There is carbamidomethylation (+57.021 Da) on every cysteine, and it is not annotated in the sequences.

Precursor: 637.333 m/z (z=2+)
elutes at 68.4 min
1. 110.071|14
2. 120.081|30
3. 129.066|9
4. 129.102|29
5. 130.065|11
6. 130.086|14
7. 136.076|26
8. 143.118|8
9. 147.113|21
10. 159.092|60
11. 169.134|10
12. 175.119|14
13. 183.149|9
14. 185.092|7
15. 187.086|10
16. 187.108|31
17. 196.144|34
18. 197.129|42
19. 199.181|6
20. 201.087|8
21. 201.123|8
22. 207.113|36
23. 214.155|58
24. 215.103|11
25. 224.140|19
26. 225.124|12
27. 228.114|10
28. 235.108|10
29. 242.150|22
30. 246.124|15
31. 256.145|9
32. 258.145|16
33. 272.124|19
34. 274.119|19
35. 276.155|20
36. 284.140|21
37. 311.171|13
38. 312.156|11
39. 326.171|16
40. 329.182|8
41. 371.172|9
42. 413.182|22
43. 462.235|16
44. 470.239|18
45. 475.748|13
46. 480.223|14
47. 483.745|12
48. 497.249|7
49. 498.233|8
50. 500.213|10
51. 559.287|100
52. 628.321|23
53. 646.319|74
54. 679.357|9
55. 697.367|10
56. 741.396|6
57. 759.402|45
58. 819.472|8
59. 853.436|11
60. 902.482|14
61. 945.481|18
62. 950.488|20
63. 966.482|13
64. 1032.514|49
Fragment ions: {"559.287": "y(4)", "646.319": "y(5)", "159.092": "imm W", "214.155": "a(2)", "1032.514": "y(8)", "759.402": "y(6)", "129.102": "y(1)-H2O", "628.321": "prec-H2O 2+", "242.150": "b(2)", "413.182": "internal PWE", "147.113": "y(1)", "284.140": "internal PW", "276.155": "y(2)", "274.119": "internal SW", "224.140": "b(2)-H2O", "945.481": "y(7)", "258.145": "y(2)-H2O", "462.235": "y(3)", "246.124": "internal SW-CO", "130.086": "y(1)-NH3", "311.171": "b(3)-H2O", "225.124": "b(2)-NH3", "312.156": "b(3)-NH3", "697.367": "b(6)-H2O", "500.213": "internal SPWE", "256.145": "internal PW-CO", "371.172": "internal SPW", "498.233": "b(4)-NH3", "201.123": "internal LS", "329.182": "b(3)", "497.249": "b(4)-H2O", "185.092": "internal SP", "741.396": "y(6)-H2O"}
Candidates, best first:
1. QLSWLSPWEK, probability 0.99
PTMs: none
Elemental formula: C61H88N14O16
Calculated monoisotopic mass: 1272.6503 Da
Bonds covered: 8 of 9
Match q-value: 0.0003
Neutral mass: 1272.651 Da
Residues the ladder does not order: Q1-L2

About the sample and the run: Protease for the digest: trypsin. Data were collected with HCD fragmentation on Orbitrap Exploris 480.